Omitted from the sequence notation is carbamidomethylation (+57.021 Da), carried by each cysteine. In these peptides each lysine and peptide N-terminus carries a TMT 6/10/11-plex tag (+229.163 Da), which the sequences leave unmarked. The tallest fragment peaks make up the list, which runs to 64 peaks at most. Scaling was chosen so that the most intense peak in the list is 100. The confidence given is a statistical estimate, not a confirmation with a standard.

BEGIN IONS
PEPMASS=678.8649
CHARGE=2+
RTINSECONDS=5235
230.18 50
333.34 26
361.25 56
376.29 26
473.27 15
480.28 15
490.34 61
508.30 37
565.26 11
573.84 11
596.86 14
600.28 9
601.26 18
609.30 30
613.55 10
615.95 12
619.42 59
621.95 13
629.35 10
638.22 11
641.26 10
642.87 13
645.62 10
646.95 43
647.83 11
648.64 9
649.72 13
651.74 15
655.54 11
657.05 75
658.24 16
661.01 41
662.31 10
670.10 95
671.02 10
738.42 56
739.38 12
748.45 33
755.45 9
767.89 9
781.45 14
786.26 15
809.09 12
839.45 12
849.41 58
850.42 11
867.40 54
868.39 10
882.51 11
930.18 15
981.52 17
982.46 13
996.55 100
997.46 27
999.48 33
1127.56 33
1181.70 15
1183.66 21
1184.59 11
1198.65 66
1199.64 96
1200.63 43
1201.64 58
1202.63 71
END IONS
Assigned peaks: y1 +K at 376.29, y2 +N at 490.34, y3 +E at 619.42, y4 +E at 748.45, y5 +T at 849.41, y6 +F at 996.55, b1 +M at 361.25, b2 +F at 508.30, b3 +T at 609.30, b4 +E at 738.42, b5 +E at 867.40, b6 +N at 981.52, y2-NH3 at 473.27, a1 at 333.34, a2 at 480.28, a5 at 839.45, precursor-H2O 2+ at 670.10, b4 M+1 at 739.38, y5 M+1 at 850.42, b5 M+1 at 868.39, b6 M+1 at 982.46, y6 M+1 at 997.46
Shortlist:
1) MFTEENK (secure)
Modified residues: only the fixed ones
Molecular formula: C54[13C]8H99N11[15N]2O18S
Mass error: -0.6 ppm
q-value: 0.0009
Protein's organism: Mus musculus

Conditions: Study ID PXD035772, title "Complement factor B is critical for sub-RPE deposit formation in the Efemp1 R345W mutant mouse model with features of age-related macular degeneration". This one is from Mus musculus. The sample was digested using trypsin. Instrument = Orbitrap Fusion Lumos; fragmentation = CID. Fragment masses are of low resolution, good to about 0.5 m/z.